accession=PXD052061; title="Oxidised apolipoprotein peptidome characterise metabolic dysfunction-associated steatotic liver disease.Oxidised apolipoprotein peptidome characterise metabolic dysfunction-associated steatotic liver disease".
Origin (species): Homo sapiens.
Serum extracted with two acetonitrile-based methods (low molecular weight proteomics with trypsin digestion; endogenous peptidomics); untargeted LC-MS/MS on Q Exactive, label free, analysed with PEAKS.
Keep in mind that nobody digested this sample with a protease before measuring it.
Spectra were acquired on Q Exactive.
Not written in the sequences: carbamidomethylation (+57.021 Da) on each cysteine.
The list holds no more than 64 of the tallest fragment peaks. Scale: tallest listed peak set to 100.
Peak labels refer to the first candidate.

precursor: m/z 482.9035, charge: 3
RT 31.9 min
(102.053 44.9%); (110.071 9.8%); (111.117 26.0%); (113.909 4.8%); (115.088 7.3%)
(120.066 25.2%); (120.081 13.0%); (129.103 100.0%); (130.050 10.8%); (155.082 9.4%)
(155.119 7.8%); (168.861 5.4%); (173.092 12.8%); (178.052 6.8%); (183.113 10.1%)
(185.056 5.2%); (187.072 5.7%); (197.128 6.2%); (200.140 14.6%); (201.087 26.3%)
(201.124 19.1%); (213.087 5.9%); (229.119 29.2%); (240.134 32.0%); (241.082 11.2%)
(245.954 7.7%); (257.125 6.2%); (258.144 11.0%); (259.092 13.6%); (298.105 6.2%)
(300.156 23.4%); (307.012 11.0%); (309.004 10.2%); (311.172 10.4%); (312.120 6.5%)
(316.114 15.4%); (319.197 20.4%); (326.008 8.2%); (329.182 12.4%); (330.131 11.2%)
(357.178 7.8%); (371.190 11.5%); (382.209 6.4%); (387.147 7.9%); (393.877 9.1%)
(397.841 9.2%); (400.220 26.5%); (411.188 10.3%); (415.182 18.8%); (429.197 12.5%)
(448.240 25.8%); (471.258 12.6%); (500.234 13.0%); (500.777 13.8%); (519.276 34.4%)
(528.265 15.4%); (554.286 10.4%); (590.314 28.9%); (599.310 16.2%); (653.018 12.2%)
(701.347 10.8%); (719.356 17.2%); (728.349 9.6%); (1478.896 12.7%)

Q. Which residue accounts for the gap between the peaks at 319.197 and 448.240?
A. The spacing comes out at 129.043. That corresponds to glutamate (E), residue mass 129.043.

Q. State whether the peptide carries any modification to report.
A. No, there is none to report.

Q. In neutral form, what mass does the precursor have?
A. Take the m/z, subtract 1.00728, multiply what remains by 3, and you get 1445.689 Da.

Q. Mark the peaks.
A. 120.066 y1, 173.092 y2-H2O, 201.124 a2, 229.119 b2, 258.144 a3, 298.105 internal EGE-H2O, 300.156 internal GEI, 311.172 internal AEK-H2O, 312.120 internal AEE-H2O, 316.114 internal EGE, 319.197 y3, 329.182 internal AEK, 330.131 internal AEE, 371.190 internal GEIA, 400.220 internal AAEK, 415.182 b4, 429.197 internal EGEI, 448.240 y4, 519.276 y5, 528.265 b5, 590.314 y6, 701.347 y7-H2O, 719.356 y7, 728.349 b7

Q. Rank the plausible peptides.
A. VEGEIAEEAAEKAT (99%)